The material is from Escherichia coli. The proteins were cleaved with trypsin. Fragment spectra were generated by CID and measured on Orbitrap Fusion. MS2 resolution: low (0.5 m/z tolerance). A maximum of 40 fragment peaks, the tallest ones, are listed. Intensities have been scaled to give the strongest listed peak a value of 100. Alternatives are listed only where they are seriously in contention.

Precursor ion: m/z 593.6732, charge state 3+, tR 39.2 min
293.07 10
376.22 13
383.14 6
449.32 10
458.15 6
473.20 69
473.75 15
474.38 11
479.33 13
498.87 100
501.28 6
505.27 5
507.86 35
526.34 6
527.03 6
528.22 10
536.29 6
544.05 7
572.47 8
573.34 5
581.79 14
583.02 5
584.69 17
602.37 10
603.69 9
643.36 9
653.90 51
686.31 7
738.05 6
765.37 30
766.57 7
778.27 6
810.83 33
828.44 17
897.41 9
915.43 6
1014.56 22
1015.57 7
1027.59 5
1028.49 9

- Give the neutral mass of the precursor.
  Computed: 1777.998 Da. Method: (m/z − 1.00728) × 3.

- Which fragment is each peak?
  376.22 [y1] | 602.37 [y3] | 765.37 [y4] | 383.14 [y4^2+] | 501.28 [b3] | 828.44 [b6] | 915.43 [b7] | 458.15 [b7^2+] | 1014.56 [b8] | 507.86 [b8^2+] | 653.90 [b10^2+] | 897.41 [b7-H2O] | 449.32 [b7-H2O^2+] | 498.87 [b8-H2O^2+] | 473.20 [y2 or a3] | 766.57 [y4 13C] | 1015.57 [b8 13C]

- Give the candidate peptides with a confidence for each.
  (+229.16)-SSPLDVSVYEPK(+229.16)
Certainty: 0.99
Other possibilities: none found

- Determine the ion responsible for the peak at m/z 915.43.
  The peak at m/z 915.43 comes from b7, that is, the first 7 residues (SSPLDVS), charge 1+.

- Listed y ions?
  y1, y3 and y4.

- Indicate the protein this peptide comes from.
  Protein UshA (ushA, P07024), residues 533 to 544.